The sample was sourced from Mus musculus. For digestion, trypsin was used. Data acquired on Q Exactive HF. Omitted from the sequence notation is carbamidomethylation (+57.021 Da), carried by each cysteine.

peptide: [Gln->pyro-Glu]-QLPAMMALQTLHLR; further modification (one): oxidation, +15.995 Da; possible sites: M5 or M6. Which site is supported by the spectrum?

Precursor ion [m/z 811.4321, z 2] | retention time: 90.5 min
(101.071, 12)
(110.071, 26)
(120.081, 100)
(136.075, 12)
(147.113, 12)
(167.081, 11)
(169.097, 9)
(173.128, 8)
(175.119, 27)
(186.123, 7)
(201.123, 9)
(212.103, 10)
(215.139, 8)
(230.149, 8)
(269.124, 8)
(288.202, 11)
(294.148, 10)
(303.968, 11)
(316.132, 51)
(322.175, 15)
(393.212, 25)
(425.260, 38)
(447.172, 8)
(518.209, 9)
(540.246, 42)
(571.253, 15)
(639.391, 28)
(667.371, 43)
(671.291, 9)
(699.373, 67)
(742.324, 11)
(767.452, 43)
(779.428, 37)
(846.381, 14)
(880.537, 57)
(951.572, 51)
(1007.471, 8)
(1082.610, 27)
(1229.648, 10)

M5, not M6, is consistent with b5 at 540.246 and y9 at 1082.610. The site of modification is M5; the peptide is [Gln->pyro-Glu]-QLPAM[Oxidation]MALQTLHLR.

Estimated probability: 0.99
Labelled peaks: Imm-Q (101.07) | Imm-H (110.07) | internal-PA (169.10) | y1 (175.12) | internal-TL (215.14) | y2 (288.20) | internal-PAM[Oxidation] (316.13) | b3 (322.18) | b4 (393.21) | y3 (425.26) | internal-PAM[Oxidation]M (447.17) | internal-PAM[Oxidation]MA (518.21) | b5 (540.25) | y5 (639.39) | y12-CH4SO++ (667.37) | b6 (671.29) | y12++ (699.37) | b7 (742.32) | y6 (767.45) | prec-CH4SO++ (779.43) | y7 (880.54) | y8 (951.57) | y9 (1082.61) | y10 (1229.65)